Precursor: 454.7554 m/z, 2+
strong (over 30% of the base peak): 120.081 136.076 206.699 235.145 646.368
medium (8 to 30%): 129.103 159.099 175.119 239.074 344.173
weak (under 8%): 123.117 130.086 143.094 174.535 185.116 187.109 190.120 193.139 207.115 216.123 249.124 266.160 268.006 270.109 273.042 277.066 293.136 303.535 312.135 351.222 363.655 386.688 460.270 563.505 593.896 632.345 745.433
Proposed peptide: YVSVVWR, 90%
Modified residues: none | Calculated monoisotopic mass: 907.4916 Da | Mass error: +5.1 ppm | Protein match: CBS domain-containing protein (PFDSM3638_09190, A0A5C0XRM8) | Location: 135-141 | Observed mass: 907.496 Da | Residues whose order the peaks leave open: S3-V4, V5-W6
Peak annotations:
ion	m/z
Y immonium	136.076
y(1)	175.119
int VS	187.109
a(2)	235.145
y(2)-NH3	344.173
y(3)	460.270
y(5)	646.368
y(6)	745.433

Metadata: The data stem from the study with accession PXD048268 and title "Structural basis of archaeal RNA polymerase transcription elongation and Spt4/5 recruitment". The sample originates from Pyrococcus furiosus. Structure-function study of archaeal RNA polymerase and Spt4/5 in Pyrococcus furiosus. Affinity purification-mass spectrometry compared His-tagged RNA polymerase (rpoD-tagged strain) pulldowns with a His-tag-only control strain to identify interacting proteins, four replicates each. Sample details: material: His-tag affinity eluate from cell lysate; genotype: His-tagged rpoD (RNA polymerase subunit D); treatment: pulldown bait: His-tagged RNA polymerase; time: 12 hours growth; medium: half-strength SME with yeast extract, peptone, pyruvate; setting: 95 °C, anaerobic. Protein cleavage by trypsin. The spectra were recorded on Q Exactive HF.